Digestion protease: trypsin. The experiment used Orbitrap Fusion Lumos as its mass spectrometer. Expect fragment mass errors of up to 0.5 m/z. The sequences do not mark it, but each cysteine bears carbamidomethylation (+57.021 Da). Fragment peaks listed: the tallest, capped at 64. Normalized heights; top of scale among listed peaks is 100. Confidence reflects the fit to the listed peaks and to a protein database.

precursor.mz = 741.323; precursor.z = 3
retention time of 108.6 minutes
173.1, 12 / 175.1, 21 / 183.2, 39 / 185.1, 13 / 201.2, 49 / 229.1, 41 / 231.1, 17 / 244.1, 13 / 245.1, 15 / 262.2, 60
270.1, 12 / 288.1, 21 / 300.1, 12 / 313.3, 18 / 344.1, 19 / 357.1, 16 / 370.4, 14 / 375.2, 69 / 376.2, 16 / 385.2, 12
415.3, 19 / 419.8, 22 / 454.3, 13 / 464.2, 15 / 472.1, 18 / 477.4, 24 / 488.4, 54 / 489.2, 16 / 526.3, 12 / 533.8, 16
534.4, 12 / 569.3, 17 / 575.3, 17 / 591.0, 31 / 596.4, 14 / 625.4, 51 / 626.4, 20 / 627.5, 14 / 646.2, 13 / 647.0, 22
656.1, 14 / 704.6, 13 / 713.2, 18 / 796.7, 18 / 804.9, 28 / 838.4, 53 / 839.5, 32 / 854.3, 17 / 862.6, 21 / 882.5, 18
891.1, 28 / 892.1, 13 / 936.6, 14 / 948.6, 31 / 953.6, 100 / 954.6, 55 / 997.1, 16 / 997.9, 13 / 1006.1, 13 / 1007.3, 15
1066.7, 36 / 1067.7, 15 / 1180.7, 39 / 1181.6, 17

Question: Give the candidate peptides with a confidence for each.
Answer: LDDGDS[+79.9663]DDENLDVNHIISR [0.99]

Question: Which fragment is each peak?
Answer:
ion	m/z
y1	175.1
y2	262.2
y3	375.2
y4	488.4
y5	625.4
y5(2+)	313.3
y6(2+)	370.4
y7	838.4
y7(2+)	419.8
y8	953.6
y8(2+)	477.4
y9	1066.7
y9(2+)	533.8
y10	1180.7
y10(2+)	591.0
y12(2+)	713.2
b2	229.1
b3	344.1
y2-H2O	244.1
y14-H3PO4(2+)	804.9
y15-H3PO4(2+)	862.6
y16-H3PO4(2+)	891.1
y17-H3PO4(2+)	948.6
y18-H3PO4(2+)	1006.1
a2	201.2
y3 iso1	376.2
y4 iso1	489.2
y5 iso1	626.4
y7 iso1	839.5
y8 iso1	954.6
y9 iso1	1067.7
y10 iso1	1181.6

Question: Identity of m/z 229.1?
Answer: What appears at m/z 229.1 is b2, namely the first 2 residues (LD), charge 1+.

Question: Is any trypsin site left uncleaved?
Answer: Count: 0.

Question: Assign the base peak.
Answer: m/z 953.6 = y8; the last 8 residues (DVNHIISR), charge 1+.